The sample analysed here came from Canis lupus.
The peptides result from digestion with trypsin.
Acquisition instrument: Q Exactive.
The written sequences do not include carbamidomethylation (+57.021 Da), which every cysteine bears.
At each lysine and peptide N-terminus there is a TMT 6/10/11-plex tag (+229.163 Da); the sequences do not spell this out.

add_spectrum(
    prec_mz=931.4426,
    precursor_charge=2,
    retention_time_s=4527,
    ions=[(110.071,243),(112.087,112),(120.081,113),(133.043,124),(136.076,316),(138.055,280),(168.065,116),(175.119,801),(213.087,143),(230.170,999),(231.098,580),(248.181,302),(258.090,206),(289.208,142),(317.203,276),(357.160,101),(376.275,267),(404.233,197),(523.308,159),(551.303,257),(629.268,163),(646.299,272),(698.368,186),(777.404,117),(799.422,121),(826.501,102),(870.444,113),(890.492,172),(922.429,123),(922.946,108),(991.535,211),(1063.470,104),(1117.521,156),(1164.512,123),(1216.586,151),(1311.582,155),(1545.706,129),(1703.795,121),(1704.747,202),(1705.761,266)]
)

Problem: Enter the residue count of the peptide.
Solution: A total of 14 residues.

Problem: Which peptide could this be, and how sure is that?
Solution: SSFFTASCVPCVDR
Chance of being right: 99%
Close rivals: none

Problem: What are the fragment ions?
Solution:
230.170 cleaved tag
175.119 y1
317.203 b1
646.299 y5
551.303 b3
258.090 internal PC
404.233 b2
698.368 b4
629.268 y5-NH3
523.308 a3
1117.521 b8
1311.582 y11
1216.586 b9
289.208 a1
133.043 C(cam) immonium
1164.512 y10
922.429 p-H2O²⁺
799.422 b5
120.081 F immonium
112.087 R-NH3 immonium
1063.470 y9
357.160 internal CVP

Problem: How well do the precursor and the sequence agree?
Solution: The mass error is +0.3 ppm, as the calculated m/z is 931.4423.

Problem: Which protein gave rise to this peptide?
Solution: Serotransferrin (INHCA, A0A8C0TKF4), residues 219 to 232 (other genes whose proteins hold it: 1).